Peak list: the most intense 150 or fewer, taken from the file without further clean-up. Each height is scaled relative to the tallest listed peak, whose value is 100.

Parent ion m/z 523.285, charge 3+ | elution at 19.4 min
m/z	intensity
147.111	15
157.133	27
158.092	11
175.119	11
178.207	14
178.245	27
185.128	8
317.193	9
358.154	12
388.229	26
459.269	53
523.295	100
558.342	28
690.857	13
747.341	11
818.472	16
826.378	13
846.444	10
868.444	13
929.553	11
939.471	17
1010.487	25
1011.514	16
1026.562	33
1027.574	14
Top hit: ALGYHPTQAAVAAAAR (very high)
Mods: none; Formula: C69H110N22O20; Bond coverage: 9 of 15; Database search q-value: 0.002; Order not shown by the fragments: A1-L2, G3-H5, P6-Q8
Labelled peaks: 157.13 is a2; 158.09 is y1-NH3; 175.12 is y1; 185.13 is b2; 317.19 is y3; 358.15 is int. GYH; 388.23 is y4; 459.27 is y5; 558.34 is y6; 868.44 is b8; 939.47 is b9; 1010.49 is b10; 1026.56 is y11; 1027.57 is y11 M+1

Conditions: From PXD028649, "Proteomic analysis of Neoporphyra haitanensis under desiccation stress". Sampled organism(s): Pyropia haitanensis. Sample conditions: material: thalli; treatment: hydrated (control). Protease: trypsin. Instrument used: Orbitrap Fusion Lumos. Fragmentation used: HCD.